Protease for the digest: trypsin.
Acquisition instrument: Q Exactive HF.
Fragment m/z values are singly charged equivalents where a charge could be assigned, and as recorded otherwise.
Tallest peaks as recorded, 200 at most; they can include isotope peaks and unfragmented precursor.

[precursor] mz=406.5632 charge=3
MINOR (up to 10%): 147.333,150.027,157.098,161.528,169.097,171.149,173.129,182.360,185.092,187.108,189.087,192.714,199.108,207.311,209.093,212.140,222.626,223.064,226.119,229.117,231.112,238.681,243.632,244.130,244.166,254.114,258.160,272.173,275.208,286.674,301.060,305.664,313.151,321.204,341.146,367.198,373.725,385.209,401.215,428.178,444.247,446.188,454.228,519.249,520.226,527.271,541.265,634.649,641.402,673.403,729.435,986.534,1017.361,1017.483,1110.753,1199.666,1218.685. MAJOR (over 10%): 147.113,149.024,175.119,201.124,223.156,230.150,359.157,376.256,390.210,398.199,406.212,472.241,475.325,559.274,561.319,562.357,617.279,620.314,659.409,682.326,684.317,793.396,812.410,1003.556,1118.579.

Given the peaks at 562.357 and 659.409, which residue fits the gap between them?
Gap: 97.052 | Match: proline (P) | Residue mass: 97.053

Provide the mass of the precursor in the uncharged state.
(m/z − 1.00728) × 3 = 1216.668 Da.

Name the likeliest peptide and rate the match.
DKDISPSVTKK, 0.99

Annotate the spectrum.
mz,ion
147.11,y1
275.21,y2
376.26,y3
475.33,y4
562.36,y5
659.41,y6
373.73,y7^2
244.13,b2
359.16,b3
472.24,b4
559.27,b5
641.40,y6-H2O
321.20,y6-H2O^2
226.12,b2-H2O
341.15,b3-H2O
454.23,b4-H2O
541.27,b5-H2O
444.25,a4
385.21,int ISPS

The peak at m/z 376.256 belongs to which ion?
Peak m/z 376.256 -> y3: the last 3 residues (TKK), charge 1+.

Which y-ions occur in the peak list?
y1, y2, y3, y4, y5, y6 and y7.